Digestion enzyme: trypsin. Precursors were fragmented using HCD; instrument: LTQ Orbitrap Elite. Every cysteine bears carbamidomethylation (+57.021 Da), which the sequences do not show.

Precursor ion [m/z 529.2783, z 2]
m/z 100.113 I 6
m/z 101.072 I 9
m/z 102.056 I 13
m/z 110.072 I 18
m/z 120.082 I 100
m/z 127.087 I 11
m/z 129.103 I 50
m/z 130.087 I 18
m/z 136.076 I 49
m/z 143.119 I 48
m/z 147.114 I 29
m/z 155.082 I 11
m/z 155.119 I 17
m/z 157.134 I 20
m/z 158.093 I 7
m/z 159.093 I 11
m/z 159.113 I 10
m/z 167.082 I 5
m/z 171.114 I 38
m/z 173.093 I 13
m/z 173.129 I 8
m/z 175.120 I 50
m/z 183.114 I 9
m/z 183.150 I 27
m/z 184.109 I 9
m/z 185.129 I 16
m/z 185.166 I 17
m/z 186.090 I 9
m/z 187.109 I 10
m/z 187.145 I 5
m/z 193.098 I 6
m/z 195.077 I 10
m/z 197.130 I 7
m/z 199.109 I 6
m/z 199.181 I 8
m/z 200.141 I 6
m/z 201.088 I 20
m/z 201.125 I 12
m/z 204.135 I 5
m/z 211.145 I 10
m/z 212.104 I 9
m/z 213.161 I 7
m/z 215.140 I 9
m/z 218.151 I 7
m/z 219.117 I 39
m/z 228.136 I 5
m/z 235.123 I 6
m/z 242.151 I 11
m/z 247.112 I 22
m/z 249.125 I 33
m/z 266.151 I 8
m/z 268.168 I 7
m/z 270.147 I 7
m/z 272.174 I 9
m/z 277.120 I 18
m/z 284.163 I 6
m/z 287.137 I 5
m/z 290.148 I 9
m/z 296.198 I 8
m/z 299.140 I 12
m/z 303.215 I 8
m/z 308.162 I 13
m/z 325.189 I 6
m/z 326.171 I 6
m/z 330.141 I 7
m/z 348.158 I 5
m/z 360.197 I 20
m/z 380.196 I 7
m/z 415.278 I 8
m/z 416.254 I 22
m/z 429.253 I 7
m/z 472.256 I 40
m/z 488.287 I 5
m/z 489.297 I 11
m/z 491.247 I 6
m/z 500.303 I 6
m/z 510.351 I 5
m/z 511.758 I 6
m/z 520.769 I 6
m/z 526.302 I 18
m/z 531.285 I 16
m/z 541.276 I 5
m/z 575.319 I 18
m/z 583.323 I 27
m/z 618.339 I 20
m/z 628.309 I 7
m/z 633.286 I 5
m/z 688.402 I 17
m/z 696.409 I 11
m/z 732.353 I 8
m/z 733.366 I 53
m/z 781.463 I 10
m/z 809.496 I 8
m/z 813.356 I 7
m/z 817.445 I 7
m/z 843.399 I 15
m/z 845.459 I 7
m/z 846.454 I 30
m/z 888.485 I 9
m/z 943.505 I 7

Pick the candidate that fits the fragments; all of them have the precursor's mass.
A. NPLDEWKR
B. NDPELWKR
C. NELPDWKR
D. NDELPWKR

A fits best. For the b and y ions, the match counts are 10 for A, 5 for B, 5 for C and 5 for D.

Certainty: 0.99
Fragment assignments:
- Imm-E, 102.056
- y1-NH3, 158.093
- Imm-W, 159.093
- y1, 175.120
- a2, 184.109
- b2-NH3, 195.077
- b2, 212.104
- y2, 303.215
- b3-NH3, 308.162
- b3, 325.189
- y7^2, 472.256
- y3, 489.297
- precursor-NH3^2, 520.769
- y4, 618.339
- y5, 733.366
- y6, 846.454
- y7, 943.505